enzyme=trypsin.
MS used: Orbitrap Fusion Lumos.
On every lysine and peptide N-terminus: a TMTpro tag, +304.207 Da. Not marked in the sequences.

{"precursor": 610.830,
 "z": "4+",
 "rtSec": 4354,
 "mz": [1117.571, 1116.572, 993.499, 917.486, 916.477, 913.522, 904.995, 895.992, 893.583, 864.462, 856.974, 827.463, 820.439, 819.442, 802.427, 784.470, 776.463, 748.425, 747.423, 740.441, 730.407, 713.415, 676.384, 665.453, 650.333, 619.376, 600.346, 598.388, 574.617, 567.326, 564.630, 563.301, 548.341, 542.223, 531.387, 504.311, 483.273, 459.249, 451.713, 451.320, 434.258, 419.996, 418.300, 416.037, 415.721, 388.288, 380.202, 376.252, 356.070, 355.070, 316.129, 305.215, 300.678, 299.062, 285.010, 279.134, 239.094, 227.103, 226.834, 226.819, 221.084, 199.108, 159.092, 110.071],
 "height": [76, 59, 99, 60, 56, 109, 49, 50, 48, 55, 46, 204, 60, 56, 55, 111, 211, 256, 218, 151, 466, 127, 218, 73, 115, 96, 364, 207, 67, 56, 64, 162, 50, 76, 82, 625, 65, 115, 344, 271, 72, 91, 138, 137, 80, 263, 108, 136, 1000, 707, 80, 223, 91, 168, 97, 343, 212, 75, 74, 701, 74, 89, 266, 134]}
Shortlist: {"EESHDIKEDFSNLIR": 0.90}
Formula: C94[13C]14H172N24[15N]4O35 | Calculated monoisotopic mass: 2439.2891 Da | Residues the ladder does not order: I6-K7, F10-R15
Peaks accounted for: 110.07 is Imm-H; 305.22 is tag ion; 434.26 is b1; 451.71 is b5(2+); 483.27 is b7(3+); 563.30 is b2; 564.63 is b9(3+); 650.33 is b3; 827.46 is y11(2+); 864.46 is y7; 895.99 is y12(2+); 993.50 is y8